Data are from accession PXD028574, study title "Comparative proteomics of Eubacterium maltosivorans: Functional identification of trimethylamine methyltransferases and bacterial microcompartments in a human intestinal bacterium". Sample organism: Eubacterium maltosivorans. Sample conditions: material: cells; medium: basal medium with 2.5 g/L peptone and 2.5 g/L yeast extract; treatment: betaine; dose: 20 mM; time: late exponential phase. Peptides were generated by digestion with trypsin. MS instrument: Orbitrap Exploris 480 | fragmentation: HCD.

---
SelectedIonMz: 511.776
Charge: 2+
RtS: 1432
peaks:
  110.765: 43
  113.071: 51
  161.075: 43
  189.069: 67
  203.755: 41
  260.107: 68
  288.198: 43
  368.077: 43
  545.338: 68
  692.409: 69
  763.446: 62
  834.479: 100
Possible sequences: {"GMAAFLEKR": "99%"}
Formula: C45H75N13O12S | Theoretical neutral mass: 1021.5379 Da | Bond coverage: 4 of 8 | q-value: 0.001 | Protein match: short-chain-enoyl-CoA hydratase (CPZ25_015200, A0A4P9CAJ7) | Protein positions: 242-250 | Organism: Eubacterium maltosivorans | Precursor neutral mass: 1021.537 Da | Specificity: one end was not made by the enzyme | Order taken from the database: G1-M2, L6-R9
Peak assignments: 161.08 [a2], 189.07 [b2], 260.11 [b3], 545.34 [y4], 692.41 [y5], 763.45 [y6], 834.48 [y7]